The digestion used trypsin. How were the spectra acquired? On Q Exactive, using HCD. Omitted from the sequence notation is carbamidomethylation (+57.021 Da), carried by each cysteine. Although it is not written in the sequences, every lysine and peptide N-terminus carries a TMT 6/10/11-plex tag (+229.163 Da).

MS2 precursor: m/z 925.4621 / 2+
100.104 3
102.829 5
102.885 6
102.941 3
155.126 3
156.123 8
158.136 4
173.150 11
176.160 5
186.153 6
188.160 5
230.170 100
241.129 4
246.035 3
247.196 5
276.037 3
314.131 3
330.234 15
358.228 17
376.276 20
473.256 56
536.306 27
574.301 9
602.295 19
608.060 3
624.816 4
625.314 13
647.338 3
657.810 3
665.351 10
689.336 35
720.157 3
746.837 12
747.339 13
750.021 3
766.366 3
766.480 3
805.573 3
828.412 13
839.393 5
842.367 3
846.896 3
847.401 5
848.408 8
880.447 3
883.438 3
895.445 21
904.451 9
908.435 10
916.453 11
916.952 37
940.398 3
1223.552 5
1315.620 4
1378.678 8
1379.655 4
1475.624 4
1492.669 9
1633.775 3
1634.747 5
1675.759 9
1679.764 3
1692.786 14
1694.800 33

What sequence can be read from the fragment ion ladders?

The uncharged mass of the precursor at m/z 925.4621 (2+) is 1848.910 Da.

y ladder as read from the C-terminus, with water plus a proton (19.018) as the base:
y1 376.276: +357.258 = K(+229.16)
y2 536.306: +160.030 = C(+57.02)
y3 665.351: +129.045 = E
y4 828.412: +163.061 = Y
Mass difference, last y ion to MH+: 1021.50 = an unread stretch

b ions: N-terminus first, starting mass one proton (1.007):
b1 358.228: +357.221 = Q with the terminal +229.16
b2 473.256: +115.028 = D
b3 602.295: +129.039 = E

b 602.295 plus y 828.412 differs from the neutral mass plus two protons by 420.22 = an unread stretch

From these steps alone: QDE<gap 420.22>YECK.

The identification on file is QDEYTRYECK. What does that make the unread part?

- YTR: calculated 420.212, observed 420.22
The peptide's calculated mass is 1848.908 Da.

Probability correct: 0.99
Peak identities:
m/z 376.28: y1
m/z 536.31: y2
m/z 665.35: y3
m/z 828.41: y4
m/z 624.82: y7^2
m/z 689.34: y8^2
m/z 358.23: b1
m/z 473.26: b2
m/z 602.30: b3
m/z 657.81: b8^2
m/z 647.34: y3-H2O
m/z 330.23: a1
m/z 574.30: a3
m/z 916.45: p-H2O^2
m/z 916.95: p-NH3^2
m/z 230.17: tag ion